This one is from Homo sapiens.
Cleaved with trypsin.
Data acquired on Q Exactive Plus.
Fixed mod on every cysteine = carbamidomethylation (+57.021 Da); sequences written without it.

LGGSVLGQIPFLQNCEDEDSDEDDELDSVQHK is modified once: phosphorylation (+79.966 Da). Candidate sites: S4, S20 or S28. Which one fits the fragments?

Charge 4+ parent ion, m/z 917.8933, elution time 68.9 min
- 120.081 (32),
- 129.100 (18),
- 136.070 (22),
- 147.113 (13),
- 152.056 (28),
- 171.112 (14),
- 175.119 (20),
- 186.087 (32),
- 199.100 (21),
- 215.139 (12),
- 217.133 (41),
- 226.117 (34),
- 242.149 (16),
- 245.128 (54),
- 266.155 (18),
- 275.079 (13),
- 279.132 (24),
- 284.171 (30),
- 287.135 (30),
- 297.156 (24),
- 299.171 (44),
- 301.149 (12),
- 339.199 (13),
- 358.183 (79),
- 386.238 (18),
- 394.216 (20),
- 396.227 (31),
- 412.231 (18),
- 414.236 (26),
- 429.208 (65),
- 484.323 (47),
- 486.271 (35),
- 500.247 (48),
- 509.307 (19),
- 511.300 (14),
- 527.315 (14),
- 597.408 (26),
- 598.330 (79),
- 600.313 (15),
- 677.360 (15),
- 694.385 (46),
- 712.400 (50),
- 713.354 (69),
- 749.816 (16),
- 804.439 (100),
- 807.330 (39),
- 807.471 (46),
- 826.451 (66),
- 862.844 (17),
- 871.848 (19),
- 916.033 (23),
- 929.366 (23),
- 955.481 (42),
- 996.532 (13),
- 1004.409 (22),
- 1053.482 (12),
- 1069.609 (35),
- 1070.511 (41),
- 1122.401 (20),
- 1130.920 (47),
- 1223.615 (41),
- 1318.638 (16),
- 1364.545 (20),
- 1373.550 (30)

site: S20 | peptide: LGGSVLGQIPFLQNCEDEDS(ph)DEDDELDSVQHK. The evidence from y5 at 598.330, y6 at 713.354 and y7 at 826.451 fits S20 and not S28. Judged by b5 at 414.236, b8 at 712.400 and b11 at 1069.609, the fit is to S20 and not to S4.

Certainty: 99%
Annotated peaks: 120.081 = imm F, 147.113 = y1, 171.112 = b2, 186.087 = internal-GQ, 217.133 = internal-PF-CO, 242.149 = internal-QI, 245.128 = internal-PF, 275.079 = internal-NC, 284.171 = y2, 297.156 = b4-H2O, 299.171 = internal-LGQ, 301.149 = internal-GGSV, 386.238 = a5, 394.216 = y3-H2O, 396.227 = b5-H2O, 412.231 = y3, 414.236 = b5, 486.271 = internal-QIPF, 509.307 = b6-H2O, 511.300 = y4, 527.315 = b6, 598.330 = y5, 600.313 = internal-PFLQN, 694.385 = b8-H2O, 712.400 = b8, 713.354 = y6, 749.816 = y13-H3PO4²⁺, 807.330 = y14-H3PO4²⁺, 807.471 = b9-H2O, 826.451 = y7, 871.848 = y15-H3PO4²⁺, 929.366 = y16-H3PO4²⁺, 955.481 = y8, 1053.482 = y9-NH3, 1069.609 = b11, 1070.511 = y9, 1130.920 = y19-H3PO4²⁺, 1373.550 = y23-H3PO4²⁺